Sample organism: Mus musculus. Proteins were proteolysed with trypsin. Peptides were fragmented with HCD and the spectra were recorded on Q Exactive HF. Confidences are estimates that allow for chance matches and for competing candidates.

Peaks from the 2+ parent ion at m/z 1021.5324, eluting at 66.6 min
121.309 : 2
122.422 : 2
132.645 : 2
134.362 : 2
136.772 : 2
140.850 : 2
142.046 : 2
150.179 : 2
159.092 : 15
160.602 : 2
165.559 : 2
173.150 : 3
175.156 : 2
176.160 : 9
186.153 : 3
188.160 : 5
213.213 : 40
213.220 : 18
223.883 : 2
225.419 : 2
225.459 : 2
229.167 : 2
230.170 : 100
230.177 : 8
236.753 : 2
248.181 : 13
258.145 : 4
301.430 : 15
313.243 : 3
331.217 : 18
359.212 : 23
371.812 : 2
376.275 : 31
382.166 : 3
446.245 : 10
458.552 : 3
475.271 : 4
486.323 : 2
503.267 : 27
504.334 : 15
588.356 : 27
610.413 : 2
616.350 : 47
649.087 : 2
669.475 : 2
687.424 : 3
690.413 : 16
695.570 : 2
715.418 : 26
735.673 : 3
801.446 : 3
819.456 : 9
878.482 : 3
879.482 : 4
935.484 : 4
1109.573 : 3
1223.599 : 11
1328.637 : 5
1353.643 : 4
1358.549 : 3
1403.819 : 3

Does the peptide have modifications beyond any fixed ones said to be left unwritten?
Yes, it has a TMT 6/10/11-plex tag on the N-terminus and a TMT 6/10/11-plex tag on K13.

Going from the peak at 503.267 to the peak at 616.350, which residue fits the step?
The observed gap, 113.083, agrees with the residue mass of leucine or isoleucine (L/I), 113.084.

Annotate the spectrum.
- 376.275: y(1) +K(+229.16)
- 504.334: y(2) +Q
- 690.413: y(3) +W
- 819.456: y(4) +E
- 359.212: b(1) +(+229.16)-E
- 446.245: b(2) +S
- 503.267: b(3) +G
- 616.350: b(4) +L
- 715.418: b(5) +V
- 878.482: b(6) +Y
- 1223.599: b(9) +TED
- 486.323: y(2)-18
- 801.446: y(4)-18
- 331.217: a(1)
- 475.271: a(3)
- 588.356: a(4)
- 687.424: a(5)
- 258.145: int SGL
- 159.092: imm W
- 230.170: cleaved tag

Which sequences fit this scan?
(+229.16)-ESGLVYTEDEWQK(+229.16)
Assignment confidence: 99%